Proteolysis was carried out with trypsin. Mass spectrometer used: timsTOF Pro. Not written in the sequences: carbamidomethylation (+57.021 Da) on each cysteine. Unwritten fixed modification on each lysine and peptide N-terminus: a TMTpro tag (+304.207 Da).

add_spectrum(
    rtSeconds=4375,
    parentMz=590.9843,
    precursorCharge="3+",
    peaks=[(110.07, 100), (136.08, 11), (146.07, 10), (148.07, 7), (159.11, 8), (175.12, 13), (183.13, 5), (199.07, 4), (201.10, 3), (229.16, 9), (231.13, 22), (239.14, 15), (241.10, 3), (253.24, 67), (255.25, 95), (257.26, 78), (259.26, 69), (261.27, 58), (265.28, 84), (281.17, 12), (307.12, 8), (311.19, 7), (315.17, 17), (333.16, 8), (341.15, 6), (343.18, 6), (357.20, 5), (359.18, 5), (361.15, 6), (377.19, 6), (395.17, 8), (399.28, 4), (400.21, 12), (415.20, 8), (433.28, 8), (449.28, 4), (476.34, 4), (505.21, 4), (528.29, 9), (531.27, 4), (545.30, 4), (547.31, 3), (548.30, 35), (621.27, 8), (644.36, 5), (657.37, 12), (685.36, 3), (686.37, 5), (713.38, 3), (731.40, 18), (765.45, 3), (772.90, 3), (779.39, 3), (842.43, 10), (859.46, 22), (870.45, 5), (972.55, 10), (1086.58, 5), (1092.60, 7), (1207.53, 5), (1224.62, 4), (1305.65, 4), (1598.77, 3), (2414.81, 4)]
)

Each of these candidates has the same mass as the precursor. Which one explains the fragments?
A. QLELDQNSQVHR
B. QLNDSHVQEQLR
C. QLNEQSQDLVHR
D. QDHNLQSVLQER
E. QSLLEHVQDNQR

QDHNLQSVLQER, option D. How many b and y ions does each candidate match? 2 for A, 3 for B, 2 for C, 12 for D and 2 for E.

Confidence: 0.99
Marked peaks:
ion	m/z
Imm-H	110.07
y1	175.12
int(QSV)	315.17
b3++	343.18
y6-H2O++	357.20
b4++	400.21
y3-NH3	415.20
b1	433.28
b2-NH3	531.27
y4	545.30
b2	548.30
y5	644.36
a3	657.37
b3	685.36
y6-H2O	713.38
y6	731.40
y7-NH3	842.43
y7	859.46
y8	972.55
y9	1086.58